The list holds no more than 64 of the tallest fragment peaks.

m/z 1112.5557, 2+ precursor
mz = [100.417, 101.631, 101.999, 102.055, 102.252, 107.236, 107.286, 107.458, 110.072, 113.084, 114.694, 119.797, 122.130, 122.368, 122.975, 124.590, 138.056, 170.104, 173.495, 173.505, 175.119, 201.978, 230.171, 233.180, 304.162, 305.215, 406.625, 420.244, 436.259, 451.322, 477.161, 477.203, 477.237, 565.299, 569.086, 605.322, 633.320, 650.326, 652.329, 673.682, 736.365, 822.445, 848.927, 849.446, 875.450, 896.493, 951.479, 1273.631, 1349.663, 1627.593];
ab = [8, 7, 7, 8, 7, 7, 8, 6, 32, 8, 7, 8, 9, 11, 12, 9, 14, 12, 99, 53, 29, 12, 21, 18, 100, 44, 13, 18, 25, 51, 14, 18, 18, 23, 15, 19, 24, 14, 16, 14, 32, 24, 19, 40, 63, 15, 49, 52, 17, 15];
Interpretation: [TMTpro]-MESGIEPSVDLETLDER - 99%
Formula: C87[13C]7H155N21[15N]2O36S
Theoretical neutral mass: 2223.0901 Da
Precursor mass error: +3.0 ppm
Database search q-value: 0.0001
Protein match: Glucose-induced degradation protein 8 homolog (Gid8, Q9D7M1)
Residues: 51-67
Marked peaks: 102.06: Imm-E; 175.12: y1; 304.16: y2; 305.22: tag ion; 436.26: b1; 565.30: b2; 633.32: y5; 652.33: b3; 822.45: b5; 875.45: y7; 951.48: b6; 1273.63: y11; 1349.66: b10

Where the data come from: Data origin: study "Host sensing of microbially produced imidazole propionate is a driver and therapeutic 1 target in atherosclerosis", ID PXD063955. Material from Mus musculus was analysed. The enzyme used for digestion was trypsin. Instrument: Orbitrap Fusion; fragmentation: HCD.